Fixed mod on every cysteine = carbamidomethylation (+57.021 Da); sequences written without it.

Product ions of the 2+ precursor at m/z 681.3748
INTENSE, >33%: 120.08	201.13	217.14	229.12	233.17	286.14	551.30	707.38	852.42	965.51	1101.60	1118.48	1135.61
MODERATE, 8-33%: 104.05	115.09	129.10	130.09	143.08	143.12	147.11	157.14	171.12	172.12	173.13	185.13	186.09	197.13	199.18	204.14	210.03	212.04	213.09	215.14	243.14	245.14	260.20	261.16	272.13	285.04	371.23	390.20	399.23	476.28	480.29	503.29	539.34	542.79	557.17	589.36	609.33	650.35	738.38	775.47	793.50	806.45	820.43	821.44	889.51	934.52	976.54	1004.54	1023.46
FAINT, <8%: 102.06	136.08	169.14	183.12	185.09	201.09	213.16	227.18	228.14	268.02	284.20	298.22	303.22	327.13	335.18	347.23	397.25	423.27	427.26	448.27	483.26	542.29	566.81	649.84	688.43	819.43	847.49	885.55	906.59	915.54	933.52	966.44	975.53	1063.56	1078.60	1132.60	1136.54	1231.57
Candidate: FIPDNSVLESLK
Assignment confidence: 0.99
Next best: nothing close
Mods: none; Monoisotopic mass: 1360.7238 Da; Mass error: +8.2 ppm; Share of listed intensity explained: 24%; Backbone bonds with an ion: 10 of 11; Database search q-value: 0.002; Precursor neutral mass: 1360.735 Da
Fragment ions:
| m/z | ion |
|---|---|
| 102.06 | Imm-E |
| 120.08 | Imm-F |
| 129.10 | y1-H2O |
| 130.09 | y1-NH3 |
| 147.11 | y1 |
| 233.17 | a2 |
| 260.20 | y2 |
| 261.16 | b2 |
| 327.13 | PDN internal |
| 347.23 | y3 |
| 476.28 | y4 |
| 542.29 | y10-H2O^2 |
| 542.79 | y10-NH3^2 |
| 551.30 | y10^2 |
| 589.36 | y5 |
| 688.43 | y6 |
| 775.47 | y7 |
| 889.51 | y8 |
| 1004.54 | y9 |
| 1101.60 | y10 |

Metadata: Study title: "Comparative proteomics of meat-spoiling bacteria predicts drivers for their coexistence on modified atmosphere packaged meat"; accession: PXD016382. Experimental condition: material: bacterial cells; medium: meat simulation medium; time: exponential growth phase. Digestion enzyme: trypsin. Run on Q Exactive HF-X, fragmented with HCD.